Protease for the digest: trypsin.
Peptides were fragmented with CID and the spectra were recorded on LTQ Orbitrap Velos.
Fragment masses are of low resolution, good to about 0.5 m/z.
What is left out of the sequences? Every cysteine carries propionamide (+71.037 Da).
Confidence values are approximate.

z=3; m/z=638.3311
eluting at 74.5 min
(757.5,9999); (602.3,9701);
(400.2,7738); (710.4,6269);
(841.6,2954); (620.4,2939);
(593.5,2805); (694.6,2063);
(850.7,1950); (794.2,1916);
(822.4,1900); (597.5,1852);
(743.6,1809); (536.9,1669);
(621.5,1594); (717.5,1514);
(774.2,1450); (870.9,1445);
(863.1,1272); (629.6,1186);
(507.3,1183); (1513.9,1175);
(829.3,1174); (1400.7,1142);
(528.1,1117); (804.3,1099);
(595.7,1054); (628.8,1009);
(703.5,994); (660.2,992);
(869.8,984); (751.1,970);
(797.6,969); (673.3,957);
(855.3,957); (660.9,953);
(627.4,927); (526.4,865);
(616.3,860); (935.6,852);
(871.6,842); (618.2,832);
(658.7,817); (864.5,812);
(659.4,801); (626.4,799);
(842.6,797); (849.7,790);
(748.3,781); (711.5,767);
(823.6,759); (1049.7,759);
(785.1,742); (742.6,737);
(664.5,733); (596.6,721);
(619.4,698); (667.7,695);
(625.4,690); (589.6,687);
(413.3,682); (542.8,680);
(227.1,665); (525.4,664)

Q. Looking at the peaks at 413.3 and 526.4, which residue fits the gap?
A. Observed difference: 113.1. Matching residue: leucine or isoleucine (L/I). Residue mass: 113.1.

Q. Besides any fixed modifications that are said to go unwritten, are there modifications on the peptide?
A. No, there is none to report.

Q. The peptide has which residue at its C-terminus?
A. Arginine [R].

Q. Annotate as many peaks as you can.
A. 400.2 (y4), 627.4 (y6 +NI), 829.3 (y8 +SD), 536.9 (y11^2 +GDA), 602.3 (y12^2 +M), 658.7 (y13^2 +L), 694.6 (y14^2 +A), 751.1 (y15^2 +I), 413.3 (b4), 526.4 (b5 +I), 597.5 (b6 +A), 710.4 (b7 +L), 841.6 (b8 +M), 507.3 (b10^2 +GD), 542.8 (b11^2 +A), 1400.7 (b14 +SDN), 1513.9 (b15 +I), 757.5 (b15^2), 869.8 (b18^2 +PGA), 593.5 (y12-H2O^2), 748.3 (b15-H2O^2), 711.5 (b7 13C), 842.6 (b8 13C)

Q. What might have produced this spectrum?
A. {"IADLIALMGDASDNIPGAR": "confident"}

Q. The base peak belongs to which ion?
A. Ion b15^2 is the peak at m/z 757.5: the first 15 residues (IADLIALMGDASDNI), charge 2+.

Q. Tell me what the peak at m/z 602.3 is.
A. m/z: 602.3 | Ion: y12^2 | Description: the last 12 residues (MGDASDNIPGAR), charge 2+

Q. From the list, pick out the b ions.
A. b4, b5, b6, b7, b8, b10, b11, b14, b15 and b18.

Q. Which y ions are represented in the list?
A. y4, y6, y8, y11, y12, y13, y14 and y15.